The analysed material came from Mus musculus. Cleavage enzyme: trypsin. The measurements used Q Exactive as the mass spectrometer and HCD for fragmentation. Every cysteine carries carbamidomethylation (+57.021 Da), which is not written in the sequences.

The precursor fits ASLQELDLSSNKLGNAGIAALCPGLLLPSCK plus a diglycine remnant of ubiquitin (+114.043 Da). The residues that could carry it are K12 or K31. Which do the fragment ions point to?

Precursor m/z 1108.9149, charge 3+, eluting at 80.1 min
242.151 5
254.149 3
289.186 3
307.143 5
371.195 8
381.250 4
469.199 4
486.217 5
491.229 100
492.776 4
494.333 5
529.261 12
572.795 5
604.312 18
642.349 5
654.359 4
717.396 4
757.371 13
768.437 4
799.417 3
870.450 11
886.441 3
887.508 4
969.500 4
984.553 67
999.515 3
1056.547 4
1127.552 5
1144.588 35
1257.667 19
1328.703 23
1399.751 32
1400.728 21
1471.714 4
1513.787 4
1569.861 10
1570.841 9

Putting the modification on K12 matches y4 at 491.229, y9 at 984.553 and y10 at 1144.588; putting it on K31 does not. It sits on K12: ASLQELDLSSNK[GG]LGNAGIAALCPGLLLPSCK.

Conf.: almost certain, 99%
Matched peaks: {"y2": 307.143, "y4": 491.229, "y5": 604.312, "y6": 717.396, "y8": 887.508, "y9": 984.553, "y9^2": 492.776, "y10": 1144.588, "y10^2": 572.795, "y11": 1257.667, "y12": 1328.703, "y13": 1399.751, "y15": 1569.861, "b5": 529.261, "b6": 642.349, "b7": 757.371, "b8": 870.450, "b13": 1513.787, "y10-NH3": 1127.552, "b3-H2O": 254.149, "internal LQ": 242.151, "internal LQE": 371.195, "internal PGLL": 381.250, "internal QELD": 486.217, "internal PGLLL": 494.333}